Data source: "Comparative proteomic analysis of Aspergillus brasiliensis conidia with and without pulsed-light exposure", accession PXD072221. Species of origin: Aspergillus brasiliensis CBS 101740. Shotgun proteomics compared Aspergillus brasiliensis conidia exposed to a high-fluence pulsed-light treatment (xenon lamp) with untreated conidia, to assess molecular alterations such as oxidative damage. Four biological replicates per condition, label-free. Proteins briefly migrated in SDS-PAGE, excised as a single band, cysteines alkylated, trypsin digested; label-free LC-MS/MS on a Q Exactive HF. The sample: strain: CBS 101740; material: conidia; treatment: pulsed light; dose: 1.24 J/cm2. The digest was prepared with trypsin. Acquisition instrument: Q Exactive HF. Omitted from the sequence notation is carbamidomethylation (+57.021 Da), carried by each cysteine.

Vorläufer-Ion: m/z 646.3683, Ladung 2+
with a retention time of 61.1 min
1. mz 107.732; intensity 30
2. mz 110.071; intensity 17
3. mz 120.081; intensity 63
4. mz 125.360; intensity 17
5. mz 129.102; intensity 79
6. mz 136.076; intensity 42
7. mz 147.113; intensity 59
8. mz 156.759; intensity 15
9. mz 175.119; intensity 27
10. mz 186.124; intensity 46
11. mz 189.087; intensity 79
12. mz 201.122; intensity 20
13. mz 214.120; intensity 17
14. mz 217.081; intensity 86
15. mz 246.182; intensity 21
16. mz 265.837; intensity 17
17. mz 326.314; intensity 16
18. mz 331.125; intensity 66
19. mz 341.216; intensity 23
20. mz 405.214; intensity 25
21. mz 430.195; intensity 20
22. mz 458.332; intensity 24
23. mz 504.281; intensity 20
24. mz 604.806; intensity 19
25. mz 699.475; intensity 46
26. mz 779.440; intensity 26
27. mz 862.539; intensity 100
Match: SENVYLQVLVK - 0.99
Molecular formula: C59H98N14O18; Theoretical neutral mass: 1290.7184 Da; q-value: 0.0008; Protein's organism: Aspergillus brasiliensis; Residues whose order the peaks leave open: S1-E2, L6-Q7, V8-L9
Annotation: 129.102 -> y1-H2O | 136.076 -> Imm-Y | 147.113 -> y1 | 186.124 -> int. NV-CO | 189.087 -> a2 | 214.120 -> int. NV | 217.081 -> b2 | 246.182 -> y2 | 331.125 -> b3 | 341.216 -> int. LQV | 405.214 -> int. YLQ | 430.195 -> b4 | 458.332 -> y4 | 504.281 -> int. VYLQ | 699.475 -> y6 | 862.539 -> y7